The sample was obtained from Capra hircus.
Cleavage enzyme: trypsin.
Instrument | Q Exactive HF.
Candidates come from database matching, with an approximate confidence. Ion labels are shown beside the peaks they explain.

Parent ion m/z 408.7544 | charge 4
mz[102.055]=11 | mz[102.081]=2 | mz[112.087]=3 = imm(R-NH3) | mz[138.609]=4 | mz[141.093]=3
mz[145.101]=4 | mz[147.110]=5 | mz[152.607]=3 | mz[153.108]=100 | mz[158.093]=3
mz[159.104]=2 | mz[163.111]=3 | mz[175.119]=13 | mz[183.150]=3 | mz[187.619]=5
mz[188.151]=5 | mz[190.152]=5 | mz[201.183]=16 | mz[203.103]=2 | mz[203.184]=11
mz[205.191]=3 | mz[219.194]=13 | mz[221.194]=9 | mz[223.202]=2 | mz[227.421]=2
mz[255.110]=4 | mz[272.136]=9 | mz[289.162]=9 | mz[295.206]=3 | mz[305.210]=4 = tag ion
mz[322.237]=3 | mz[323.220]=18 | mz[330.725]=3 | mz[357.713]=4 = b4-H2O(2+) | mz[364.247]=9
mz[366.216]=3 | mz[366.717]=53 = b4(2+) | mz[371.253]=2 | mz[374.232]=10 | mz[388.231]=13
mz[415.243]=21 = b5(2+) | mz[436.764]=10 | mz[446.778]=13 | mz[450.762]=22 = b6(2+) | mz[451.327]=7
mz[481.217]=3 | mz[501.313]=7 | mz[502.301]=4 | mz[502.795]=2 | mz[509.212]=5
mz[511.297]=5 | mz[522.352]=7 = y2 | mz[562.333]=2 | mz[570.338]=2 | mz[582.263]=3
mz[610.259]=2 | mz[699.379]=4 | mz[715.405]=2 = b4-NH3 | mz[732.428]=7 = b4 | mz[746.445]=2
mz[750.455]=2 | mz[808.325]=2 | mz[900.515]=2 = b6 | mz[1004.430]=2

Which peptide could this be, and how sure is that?
[iTRAQ8plex]-RGVDPAPLAK[iTRAQ8plex] - 98%